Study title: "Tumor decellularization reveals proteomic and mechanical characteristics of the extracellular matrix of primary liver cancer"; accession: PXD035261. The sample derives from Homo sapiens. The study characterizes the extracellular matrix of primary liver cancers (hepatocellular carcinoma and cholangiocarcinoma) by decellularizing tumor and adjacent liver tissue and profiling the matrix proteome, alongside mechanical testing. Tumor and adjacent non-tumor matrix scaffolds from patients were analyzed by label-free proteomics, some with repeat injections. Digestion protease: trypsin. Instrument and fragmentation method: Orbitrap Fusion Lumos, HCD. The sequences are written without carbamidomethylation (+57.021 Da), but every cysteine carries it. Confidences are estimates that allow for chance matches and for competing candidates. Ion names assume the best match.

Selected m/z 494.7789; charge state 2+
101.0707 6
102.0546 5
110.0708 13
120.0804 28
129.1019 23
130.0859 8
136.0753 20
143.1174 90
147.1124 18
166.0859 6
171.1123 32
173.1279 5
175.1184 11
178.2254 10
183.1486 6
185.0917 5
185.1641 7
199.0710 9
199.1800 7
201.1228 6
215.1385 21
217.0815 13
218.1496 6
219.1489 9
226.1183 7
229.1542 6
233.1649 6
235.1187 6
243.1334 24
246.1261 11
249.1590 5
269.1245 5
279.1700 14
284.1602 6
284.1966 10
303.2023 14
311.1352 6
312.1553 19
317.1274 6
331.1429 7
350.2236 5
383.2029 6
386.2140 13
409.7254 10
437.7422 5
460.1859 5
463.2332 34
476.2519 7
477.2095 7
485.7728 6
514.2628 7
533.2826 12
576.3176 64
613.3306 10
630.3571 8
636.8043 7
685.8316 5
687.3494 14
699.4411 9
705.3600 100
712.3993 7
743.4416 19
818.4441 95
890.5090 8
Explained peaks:
- 147.1124: y1 +K
- 303.2023: y3 +GV
- 463.2332: y4 +C
- 576.3176: y5 +I
- 705.3600: y6 +E
- 818.4441: y7 +L
- 409.7254: y7²⁺
- 171.1123: b2 +GL
- 284.1966: b3 +L
- 129.1019: y1-H2O
- 130.0859: y1-NH3
- 229.1542: y2-NH3
- 687.3494: y6-H2O
- 143.1174: a2
- 485.7728: prec-H2O²⁺
- 215.1385: internal LE-CO
- 243.1334: internal LE
- 317.1274: internal CGV
- 331.1429: internal ICG
- 460.1859: internal EICG
- 102.0546: immonium E
Candidates:
* GLLEICGVK, probability 0.99
PTMs: only the fixed ones | Precursor error: +1.0 ppm | Intensity explained: 61% | Protein: Prostaglandin reductase 1 (PTGR1, Q14914) | Precursor neutral mass: 987.543 Da | Residues the ladder does not order: G1-L2, G7-V8